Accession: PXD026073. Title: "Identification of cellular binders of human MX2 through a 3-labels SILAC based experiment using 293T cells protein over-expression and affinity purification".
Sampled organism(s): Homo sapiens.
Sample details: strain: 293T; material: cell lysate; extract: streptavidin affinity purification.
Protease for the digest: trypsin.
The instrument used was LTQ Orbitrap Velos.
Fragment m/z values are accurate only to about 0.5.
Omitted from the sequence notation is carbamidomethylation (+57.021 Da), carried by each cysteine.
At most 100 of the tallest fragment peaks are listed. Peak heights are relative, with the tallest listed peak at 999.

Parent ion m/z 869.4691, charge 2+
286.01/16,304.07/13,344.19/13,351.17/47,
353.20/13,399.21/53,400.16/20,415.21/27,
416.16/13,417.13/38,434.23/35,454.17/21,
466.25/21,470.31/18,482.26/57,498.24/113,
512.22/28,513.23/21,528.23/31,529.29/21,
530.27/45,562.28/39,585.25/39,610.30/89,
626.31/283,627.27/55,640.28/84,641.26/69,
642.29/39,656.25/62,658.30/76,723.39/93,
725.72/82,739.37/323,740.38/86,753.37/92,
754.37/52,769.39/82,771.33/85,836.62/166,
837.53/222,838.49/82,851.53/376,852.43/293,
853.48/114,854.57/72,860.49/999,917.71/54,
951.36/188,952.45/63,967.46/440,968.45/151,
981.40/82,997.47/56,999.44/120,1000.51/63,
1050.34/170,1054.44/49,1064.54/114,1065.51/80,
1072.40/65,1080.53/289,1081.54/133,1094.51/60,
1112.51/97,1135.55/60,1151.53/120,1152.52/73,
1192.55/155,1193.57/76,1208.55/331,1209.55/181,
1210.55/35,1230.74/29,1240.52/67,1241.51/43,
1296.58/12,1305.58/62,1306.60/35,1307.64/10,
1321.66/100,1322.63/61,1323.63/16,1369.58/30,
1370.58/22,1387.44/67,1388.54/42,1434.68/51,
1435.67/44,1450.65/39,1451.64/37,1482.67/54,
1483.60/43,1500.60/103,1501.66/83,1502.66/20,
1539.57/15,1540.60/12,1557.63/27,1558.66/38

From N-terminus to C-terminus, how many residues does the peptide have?
Number of residues: 15.

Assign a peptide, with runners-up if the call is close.
1. WTELGALDILQM(ox)LGR(+6) | 99%

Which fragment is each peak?
860.49 -> precursor-H2O²⁺, 967.46 -> y8, 1208.55 -> y11, 739.37 -> y6, 852.43 -> y7, 1080.53 -> y9, 626.31 -> y5, 1209.55 -> y11 iso1, 968.45 -> y8 iso1, 1081.54 -> y9 iso1, 1151.53 -> y10, 999.44 -> b9, 853.48 -> y7 iso1, 498.24 -> y4, 1500.60 -> b13, 1321.66 -> y12, 1112.51 -> b10, 753.37 -> b7-H2O, 740.38 -> y6 iso1, 771.33 -> b7, 640.28 -> b6-H2O, 1501.66 -> b13 iso1, 725.72 -> y13²⁺, 981.40 -> b9-H2O, 658.30 -> b6, 1152.52 -> y10 iso1, 1240.52 -> b11, 1000.51 -> b9 iso1, 1322.63 -> y12 iso1, 1094.51 -> b10-H2O, 627.27 -> y5 iso1, 1482.67 -> b13-H2O, 399.21 -> b3-H2O, 754.37 -> b7-H2O iso1, 351.17 -> y3, 530.27 -> b4, 1241.51 -> b11 iso1, 1450.65 -> y13, 417.13 -> b3, 1451.64 -> y13 iso1, 1369.58 -> b12-H2O, 512.22 -> b4-H2O, 1557.63 -> b14, 400.16 -> b3-H2O iso1